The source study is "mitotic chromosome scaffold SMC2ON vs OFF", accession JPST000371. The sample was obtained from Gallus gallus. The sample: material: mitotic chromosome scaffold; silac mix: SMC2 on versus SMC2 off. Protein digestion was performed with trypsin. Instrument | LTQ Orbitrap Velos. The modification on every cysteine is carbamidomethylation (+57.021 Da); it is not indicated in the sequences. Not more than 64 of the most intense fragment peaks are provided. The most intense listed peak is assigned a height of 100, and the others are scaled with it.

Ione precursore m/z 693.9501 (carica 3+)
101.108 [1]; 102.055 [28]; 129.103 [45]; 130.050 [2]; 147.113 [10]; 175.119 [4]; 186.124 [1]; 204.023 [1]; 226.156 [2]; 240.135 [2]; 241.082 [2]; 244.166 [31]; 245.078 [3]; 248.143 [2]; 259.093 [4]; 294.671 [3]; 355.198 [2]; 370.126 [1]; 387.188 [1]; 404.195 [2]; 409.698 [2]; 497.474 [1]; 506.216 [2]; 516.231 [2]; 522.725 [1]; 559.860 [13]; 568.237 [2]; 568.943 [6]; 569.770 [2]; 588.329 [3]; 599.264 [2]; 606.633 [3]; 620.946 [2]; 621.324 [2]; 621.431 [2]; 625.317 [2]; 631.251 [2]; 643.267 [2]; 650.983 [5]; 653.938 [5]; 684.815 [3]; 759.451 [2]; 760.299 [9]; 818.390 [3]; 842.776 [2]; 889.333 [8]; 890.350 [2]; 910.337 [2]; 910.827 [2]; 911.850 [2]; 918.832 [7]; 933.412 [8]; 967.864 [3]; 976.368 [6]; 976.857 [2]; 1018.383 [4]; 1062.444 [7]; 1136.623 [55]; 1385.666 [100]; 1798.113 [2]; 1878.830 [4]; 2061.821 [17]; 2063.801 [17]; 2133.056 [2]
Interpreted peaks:
129.103 y1-H2O+
244.166 y2+
102.055 imm E
147.113 y1+
760.299 b6+
933.412 y8+
889.333 b7+
918.832 b15++
1062.444 y9+
976.368 y16++
1018.383 b8+
294.671 y5++
588.329 y5+
818.390 y7+
967.864 y16-NH3++
240.135 b2-H2O+
355.198 y3-H2O+
631.251 b5+
910.337 b15-NH3++
409.698 y7++
516.231 b4+
226.156 y2-H2O+
911.850 y15++
522.725 y9-H2O++
387.188 b3+
101.108 a1+
Rank 1: KEEEDEEEEDDDSKEPK [confident]
Modifications: none; Formula: C82H126N20O43; Theoretical neutral mass: 2078.8288 Da; Precursor error: -0.1 ppm; Precursor neutral mass: 2078.828 Da; Residues whose order the peaks leave open: S13-E15